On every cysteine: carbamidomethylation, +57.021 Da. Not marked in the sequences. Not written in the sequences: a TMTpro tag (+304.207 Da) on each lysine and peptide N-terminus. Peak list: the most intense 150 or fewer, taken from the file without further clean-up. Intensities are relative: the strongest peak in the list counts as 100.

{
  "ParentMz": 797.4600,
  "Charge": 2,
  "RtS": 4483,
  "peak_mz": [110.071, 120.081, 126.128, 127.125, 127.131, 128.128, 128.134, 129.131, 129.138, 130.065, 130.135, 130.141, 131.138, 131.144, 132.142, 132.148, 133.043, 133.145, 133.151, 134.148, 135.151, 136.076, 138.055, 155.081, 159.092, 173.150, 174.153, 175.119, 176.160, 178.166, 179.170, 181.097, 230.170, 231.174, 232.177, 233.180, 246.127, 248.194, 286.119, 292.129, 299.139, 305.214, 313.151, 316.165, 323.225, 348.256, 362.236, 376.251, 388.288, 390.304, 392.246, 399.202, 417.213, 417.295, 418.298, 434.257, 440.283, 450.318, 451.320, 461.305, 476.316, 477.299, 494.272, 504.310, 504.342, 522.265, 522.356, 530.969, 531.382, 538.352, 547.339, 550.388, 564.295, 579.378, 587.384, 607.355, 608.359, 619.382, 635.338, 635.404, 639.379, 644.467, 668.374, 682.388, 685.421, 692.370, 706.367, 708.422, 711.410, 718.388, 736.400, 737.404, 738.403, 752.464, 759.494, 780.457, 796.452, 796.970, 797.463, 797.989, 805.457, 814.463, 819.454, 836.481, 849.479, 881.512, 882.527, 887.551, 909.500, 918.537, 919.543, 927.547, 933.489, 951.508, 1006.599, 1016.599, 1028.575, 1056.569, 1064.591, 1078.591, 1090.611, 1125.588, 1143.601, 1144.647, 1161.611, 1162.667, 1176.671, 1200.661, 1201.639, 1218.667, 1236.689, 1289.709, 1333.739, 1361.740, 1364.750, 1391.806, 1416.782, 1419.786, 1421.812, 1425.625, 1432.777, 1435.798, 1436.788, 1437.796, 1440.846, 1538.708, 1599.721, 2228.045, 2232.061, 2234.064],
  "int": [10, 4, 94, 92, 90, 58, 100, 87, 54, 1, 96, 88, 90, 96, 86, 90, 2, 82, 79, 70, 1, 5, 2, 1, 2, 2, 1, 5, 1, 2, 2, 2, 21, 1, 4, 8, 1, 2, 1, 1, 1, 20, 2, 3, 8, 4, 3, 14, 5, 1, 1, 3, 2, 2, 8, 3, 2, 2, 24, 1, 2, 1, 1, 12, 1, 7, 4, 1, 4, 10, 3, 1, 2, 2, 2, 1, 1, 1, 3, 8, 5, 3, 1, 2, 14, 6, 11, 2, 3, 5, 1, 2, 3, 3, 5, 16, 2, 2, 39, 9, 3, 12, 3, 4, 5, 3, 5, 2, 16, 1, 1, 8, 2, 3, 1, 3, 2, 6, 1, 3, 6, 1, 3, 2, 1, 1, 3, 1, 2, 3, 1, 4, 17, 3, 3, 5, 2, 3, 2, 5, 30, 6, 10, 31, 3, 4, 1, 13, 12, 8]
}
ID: AQYIEFSK
Conf.: 0.99
Modified residues: only the fixed ones
Formula: C62[13C]14H118N12[15N]4O20
Monoisotopic mass: 1592.9059 Da
Share of listed intensity explained: 79%
Cleavages seen: 7 of 7
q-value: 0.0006
Neutral mass: 1592.905 Da
Residues the ladder does not order: none
Fragment assignments: 128.13: reporter, 131.14: reporter, 130.14: reporter, 126.13: reporter, 127.13: reporter, 131.14: reporter, 132.15: reporter, 127.13: reporter, 130.14: reporter, 129.13: reporter, 132.14: reporter, 133.15: reporter, 133.15: reporter, 134.15: reporter, 128.13: reporter, 129.14: reporter, 797.46: parent^2, 451.32: y1, 305.21: tag ion, 780.46: b4, 909.50: b5, 685.42: y3, 376.25: b1, 504.31: b2, 814.46: y4, 538.35: y2, 927.55: y5, 1056.57: b6, 1090.61: y6, 639.38: a3, 136.08: imm. Y, 120.08: imm. F, 348.26: a1, 1218.67: y7, 1143.60: b7, 752.46: a4, 476.32: a2, 1201.64: y7-NH3, 1028.58: a6, 796.45: y4-H2O, 135.15: reporter, 1200.66: y7-H2O, 1125.59: b7-H2O

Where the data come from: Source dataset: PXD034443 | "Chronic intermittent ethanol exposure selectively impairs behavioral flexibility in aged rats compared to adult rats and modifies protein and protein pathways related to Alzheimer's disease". The material is from Rattus norvegicus. Sample conditions: material: hippocampus; time: young adult (8 weeks old at start); tmt mix: ethanol gavage and water gavage rats; fraction: 7. The sample was digested using trypsin. The mass spectrometer was Q Exactive HF.